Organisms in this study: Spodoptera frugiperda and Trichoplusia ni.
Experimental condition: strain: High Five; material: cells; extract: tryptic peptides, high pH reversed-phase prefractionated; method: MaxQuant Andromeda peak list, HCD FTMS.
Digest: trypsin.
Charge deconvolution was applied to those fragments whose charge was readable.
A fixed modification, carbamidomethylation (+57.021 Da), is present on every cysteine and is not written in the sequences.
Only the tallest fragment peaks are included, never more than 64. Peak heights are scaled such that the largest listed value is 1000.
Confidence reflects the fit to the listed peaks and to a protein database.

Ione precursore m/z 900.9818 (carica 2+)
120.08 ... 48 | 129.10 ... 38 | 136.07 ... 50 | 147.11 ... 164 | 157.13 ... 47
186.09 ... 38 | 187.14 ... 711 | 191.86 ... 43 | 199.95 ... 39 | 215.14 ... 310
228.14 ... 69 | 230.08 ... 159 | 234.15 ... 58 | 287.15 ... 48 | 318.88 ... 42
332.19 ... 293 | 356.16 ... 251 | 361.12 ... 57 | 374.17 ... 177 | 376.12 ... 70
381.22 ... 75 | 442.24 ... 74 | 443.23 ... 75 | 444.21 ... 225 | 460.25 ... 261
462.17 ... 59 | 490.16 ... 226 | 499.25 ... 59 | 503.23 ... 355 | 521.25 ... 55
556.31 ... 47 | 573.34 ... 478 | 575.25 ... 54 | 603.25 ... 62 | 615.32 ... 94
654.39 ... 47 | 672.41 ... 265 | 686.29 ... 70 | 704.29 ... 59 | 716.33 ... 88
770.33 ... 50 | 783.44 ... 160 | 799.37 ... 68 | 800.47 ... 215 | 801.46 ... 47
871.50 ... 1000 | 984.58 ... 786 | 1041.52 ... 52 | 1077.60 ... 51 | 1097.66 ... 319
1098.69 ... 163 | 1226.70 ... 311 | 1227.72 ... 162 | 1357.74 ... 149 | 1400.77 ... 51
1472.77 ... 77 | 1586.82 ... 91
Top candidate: TINDMELLAQVLQGQK
Confidence: 0.99
Modifications: none | Calculated mass: 1799.9451 Da | Error: +2.2 ppm | Intensity explained: 80% | Backbone bonds with an ion: 13 of 15 | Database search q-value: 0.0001 | Protein match: Uncharacterized protein LOC113503520 (LOC113503520, A0A7E5WKN4) | Protein's organism: Trichoplusia ni | Residues whose order the peaks leave open: T1-I2, G14-Q15
Explained peaks: 129.10 -> y_1-H2O+, 147.11 -> y_1+, 187.14 -> a_2+, 215.14 -> b_2+, 228.14 -> internal IN, 230.08 -> internal ND, 332.19 -> y_3+, 356.16 -> internal MEL-H2O, 361.12 -> internal NDM, 374.17 -> internal MEL, 376.12 -> internal DME, 442.24 -> y_4-H2O+, 443.23 -> y_4-NH3+, 444.21 -> b_4+, 460.25 -> y_4+, 490.16 -> internal NDME, 556.31 -> y_5-NH3+, 573.34 -> y_5+, 575.25 -> b_5+, 672.41 -> y_6+, 686.29 -> b_6-H2O+, 704.29 -> b_6+, 783.44 -> y_7-NH3+, 799.37 -> b_7-H2O+, 800.47 -> y_7+, 871.50 -> y_8+, 984.58 -> y_9+, 1097.66 -> y_10+, 1226.70 -> y_11+, 1357.74 -> y_12+, 1472.77 -> y_13+, 1586.82 -> y_14+